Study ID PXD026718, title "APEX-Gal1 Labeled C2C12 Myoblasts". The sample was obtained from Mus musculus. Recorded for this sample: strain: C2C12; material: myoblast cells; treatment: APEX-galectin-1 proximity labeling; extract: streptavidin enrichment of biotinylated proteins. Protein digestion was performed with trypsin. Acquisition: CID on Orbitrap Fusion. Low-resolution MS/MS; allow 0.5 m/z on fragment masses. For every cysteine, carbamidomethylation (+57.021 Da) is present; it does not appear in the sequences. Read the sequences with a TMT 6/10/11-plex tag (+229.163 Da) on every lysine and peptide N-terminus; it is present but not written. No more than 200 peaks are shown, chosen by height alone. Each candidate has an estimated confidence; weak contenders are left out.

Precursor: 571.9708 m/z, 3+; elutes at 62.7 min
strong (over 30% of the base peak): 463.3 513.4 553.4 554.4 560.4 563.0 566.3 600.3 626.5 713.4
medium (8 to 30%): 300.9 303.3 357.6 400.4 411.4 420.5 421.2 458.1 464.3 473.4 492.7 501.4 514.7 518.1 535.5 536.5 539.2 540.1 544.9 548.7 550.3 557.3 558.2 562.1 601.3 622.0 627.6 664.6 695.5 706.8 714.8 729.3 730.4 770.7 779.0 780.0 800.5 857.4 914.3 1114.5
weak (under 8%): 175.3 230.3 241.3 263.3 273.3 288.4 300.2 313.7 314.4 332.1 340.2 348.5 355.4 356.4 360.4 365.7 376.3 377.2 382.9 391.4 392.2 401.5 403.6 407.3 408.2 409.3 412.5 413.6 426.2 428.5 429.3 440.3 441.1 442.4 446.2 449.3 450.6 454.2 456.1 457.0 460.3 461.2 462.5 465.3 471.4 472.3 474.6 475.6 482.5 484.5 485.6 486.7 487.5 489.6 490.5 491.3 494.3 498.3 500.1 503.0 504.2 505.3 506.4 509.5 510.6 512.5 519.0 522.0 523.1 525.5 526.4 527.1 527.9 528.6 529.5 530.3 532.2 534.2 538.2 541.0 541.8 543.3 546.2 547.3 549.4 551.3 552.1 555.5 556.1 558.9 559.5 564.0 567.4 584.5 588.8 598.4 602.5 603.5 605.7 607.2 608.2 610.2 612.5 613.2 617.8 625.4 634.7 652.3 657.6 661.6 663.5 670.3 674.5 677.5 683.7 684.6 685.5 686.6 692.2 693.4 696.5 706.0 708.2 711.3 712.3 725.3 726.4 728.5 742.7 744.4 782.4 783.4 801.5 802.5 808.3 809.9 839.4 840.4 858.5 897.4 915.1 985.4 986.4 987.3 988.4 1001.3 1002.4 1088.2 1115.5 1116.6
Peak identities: 303.3 is y2 +QR; 463.3 is y3 +C; 600.3 is y4 +H; 729.3 is y5 +E; 857.4 is y6 +Q; 914.3 is y7 +G; 458.1 is y7++; 501.4 is y8++ +S; 544.9 is y9++ +S; 400.4 is b2 +AV; 513.4 is b3 +L; 713.4 is b5 +LS; 800.5 is b6 +S; 706.8 is b11++; 770.7 is b12++ +Q; 695.5 is b5-H2O; 626.5 is b4 or b10++; 566.3 is parent-H2O+++; 401.5 is b2 iso1; 464.3 is y3 iso1; 696.5 is b5-H2O iso1; 730.4 is y5 iso1; 801.5 is b6 iso1; 858.5 is y6 iso1
Proposed sequence: AVLLSSGQEHCQR - confident
PTMs: only the fixed ones; Calculated monoisotopic mass: 1712.8831 Da; Bond coverage: 11 of 12; From protein: Integrin alpha-11 (Itga11, P61622); Protein positions: 719-731; Precursor neutral mass: 1712.891 Da; Residues the ladder does not order: A1-V2